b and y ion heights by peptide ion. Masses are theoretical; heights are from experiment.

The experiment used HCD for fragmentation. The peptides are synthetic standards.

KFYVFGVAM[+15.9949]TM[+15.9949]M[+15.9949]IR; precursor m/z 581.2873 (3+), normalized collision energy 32
175.12  24% (y1)
276.17  9% (b2)
288.20  11% (y2)
291.64  3% (y4(2+))
342.16  11% (y5(2+))
343.19  4% (b5(2+))
371.70  5% (b6(2+))
415.68  12% (y6(2+))
421.23  9% (b7(2+))
435.24  23% (y3)
439.23  12% (b3)
451.20  14% (y7(2+))
456.75  3% (b8(2+))
500.73  3% (y8(2+))
530.27  2% (b9(2+))
538.30  33% (b4)
582.27  31% (y4)
602.78  3% (y10(2+))
683.32  72% (y5)
685.37  15% (b5)
742.39  100% (b6)
830.36  26% (y6)
841.46  60% (b7)
901.39  24% (y7)
912.50  30% (b8)
1000.46  1% (y8)
1057.48  3% (y9)
1059.53  3% (b9)
1204.55  1% (y10)

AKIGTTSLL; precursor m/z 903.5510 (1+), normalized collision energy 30
200.14  47% (b2)
245.19  14% (y2)
313.22  26% (b3)
332.22  8% (y3)
370.24  22% (b4)
433.27  8% (y4)
471.29  34% (b5)
572.34  36% (b6)
591.33  9% (y6)
659.37  58% (b7)
704.42  37% (y7)
772.46  100% (b8)
832.51  22% (y8)

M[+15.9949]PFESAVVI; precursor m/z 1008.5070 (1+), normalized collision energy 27
231.17  3% (y2)
245.10  17% (b2)
330.24  1% (y3)
392.16  23% (b3)
521.21  44% (b4)
608.24  20% (b5)
617.35  2% (y6)
679.28  63% (b6)
778.34  100% (b7)
861.47  2% (y8)
877.41  39% (b8)

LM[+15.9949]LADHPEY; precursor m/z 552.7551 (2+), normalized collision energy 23
182.08  4% (y1)
261.13  40% (b2)
374.21  13% (b3)
408.18  19% (y3)
445.25  3% (b4)
462.22  17% (b8(2+))
496.21  16% (y8(2+))
545.24  4% (y4)
560.27  2% (b5)
660.26  9% (y5)
697.33  12% (b6)
731.30  26% (y6)
844.38  100% (y7)
923.43  4% (b8)
991.42  12% (y8)

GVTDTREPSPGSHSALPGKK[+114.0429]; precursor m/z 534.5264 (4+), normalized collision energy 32
157.10  22% (b2)
258.14  3% (b3)
261.16  17% (y1)
272.17  5% (y4(2+))
380.19  2% (b7(2+))
389.25  4% (y2)
446.27  5% (y3)
476.27  6% (y8(2+))
543.32  71% (y4)
554.63  1% (y15(3+))
588.31  38% (y16(3+))
596.83  20% (y11(2+))
625.65  1% (b19(3+))
626.65  17% (y17(3+))
640.34  3% (y12(2+))
656.41  12% (y5)
660.34  100% (y18(3+))
688.87  5% (y13(2+))
704.83  2% (b14(2+))
727.45  11% (y6)
759.36  4% (b7)
814.48  17% (y7)
943.45  2% (b9)

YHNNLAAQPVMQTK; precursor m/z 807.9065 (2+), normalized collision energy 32
147.11  10% (y1)
248.16  25% (y2)
301.13  100% (b2)
376.22  9% (y3)
415.17  23% (b3)
507.26  19% (y4)
529.22  7% (b4)
642.30  25% (b5)
703.38  60% (y6)
713.34  14% (b6)
726.37  19% (y13(2+))
784.37  11% (b7)
831.44  7% (y7)
902.48  20% (y8)
912.43  18% (b8)
973.51  30% (y9)
1086.60  7% (y10)
1200.64  11% (y11)
1314.68  18% (y12)

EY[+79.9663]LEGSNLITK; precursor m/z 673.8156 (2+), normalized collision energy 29
147.11  11% (y1)
248.16  37% (y2)
361.24  18% (y3)
373.08  28% (b2)
474.33  7% (y4)
486.16  11% (b3)
487.78  2% (y9(2+))
588.37  10% (y5)
615.21  3% (b4)
675.40  13% (y6)
732.43  100% (y7)
861.47  62% (y8)
873.30  3% (b7)
974.55  40% (y9)
986.39  4% (b8)
1217.58  3% (y10)

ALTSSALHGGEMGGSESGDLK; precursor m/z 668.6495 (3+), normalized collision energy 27
147.11  5% (y1)
185.13  33% (b2)
260.20  15% (y2)
286.18  8% (b3)
432.25  3% (y4)
519.28  8% (y5)
648.32  4% (y6)
680.79  12% (y14(2+))
735.35  6% (y7)
737.34  8% (y15(2+))
772.85  9% (y16(2+))
792.37  10% (y8)
816.37  24% (y17(2+))
849.39  17% (y9)
859.89  43% (y18(2+))
910.41  100% (y19(2+))
966.95  3% (y20(2+))
1024.51  6% (b11)
1223.52  12% (y13)
1360.58  4% (y14)

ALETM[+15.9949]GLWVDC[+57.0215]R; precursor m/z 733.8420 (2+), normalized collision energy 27
175.12  6% (y1)
185.13  34% (b2)
314.17  11% (b3)
335.15  54% (y2)
415.22  8% (b4)
450.18  41% (y3)
526.74  5% (y8(2+))
549.24  40% (y4)
562.25  5% (b5)
577.26  17% (y9(2+))
619.28  6% (b6)
641.78  6% (y10(2+))
698.32  4% (y11(2+))
732.36  9% (b7)
735.32  100% (y5)
848.41  15% (y6)
905.43  80% (y7)
918.44  4% (b8)
1017.51  4% (b9)
1052.47  30% (y8)
1153.51  36% (y9)
1282.56  18% (y10)